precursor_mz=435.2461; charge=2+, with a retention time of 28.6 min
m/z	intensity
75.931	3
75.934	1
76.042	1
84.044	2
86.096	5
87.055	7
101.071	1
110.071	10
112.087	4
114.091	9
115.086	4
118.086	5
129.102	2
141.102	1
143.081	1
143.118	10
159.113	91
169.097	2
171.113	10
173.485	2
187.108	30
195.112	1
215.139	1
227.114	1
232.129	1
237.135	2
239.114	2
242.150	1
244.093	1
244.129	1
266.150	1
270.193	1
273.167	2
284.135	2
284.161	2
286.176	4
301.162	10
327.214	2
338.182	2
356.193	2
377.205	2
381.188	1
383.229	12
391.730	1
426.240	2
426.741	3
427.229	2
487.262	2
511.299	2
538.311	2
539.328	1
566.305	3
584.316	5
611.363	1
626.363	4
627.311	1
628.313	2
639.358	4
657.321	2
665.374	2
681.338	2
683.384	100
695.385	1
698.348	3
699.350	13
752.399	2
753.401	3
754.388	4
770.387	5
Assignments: y1 +V = 118.086, y3 +PA = 286.176, y4 +P = 383.229, y5 +R = 539.328, y6 +S = 626.363, y7 +G = 683.384, y8²⁺ +V = 391.730, b2 +SV = 187.108, b3 +G = 244.129, b5 +SR = 487.262, b6 +P = 584.316, b8 +PA = 752.399, y2-H2O = 171.113, y7-H2O = 665.374, b2-H2O = 169.097, b6-H2O = 566.305, a2 = 159.113, parent-H2O²⁺ = 426.240, internal PP = 195.112, internal PPA = 266.150, internal GSR = 301.162, immonium R-NH3 = 112.087
Putative peptide: SVGSRPPAV
Estimated confidence: 0.99
Lower-ranked matches: none close
Modifications: none
Precursor mass error: +1.1 ppm
Explained intensity: 68%
Bonds covered: 7 of 8
Order not shown by the fragments: P7-A8

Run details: The sample was sourced from Homo sapiens. Experimental condition: run type: fraction series; strain: SK-N-MC expressing HLA-A*02:01; material: cells; health: Ewing sarcoma; treatment: interferon gamma; dose: 100 IU/mL; time: 24 h; extract: HLA class I peptides (bb7.2 immunoprecipitation); fraction: 10. No protease step here; the peptides were measured undigested. Instrument: Orbitrap Fusion; fragmentation: HCD.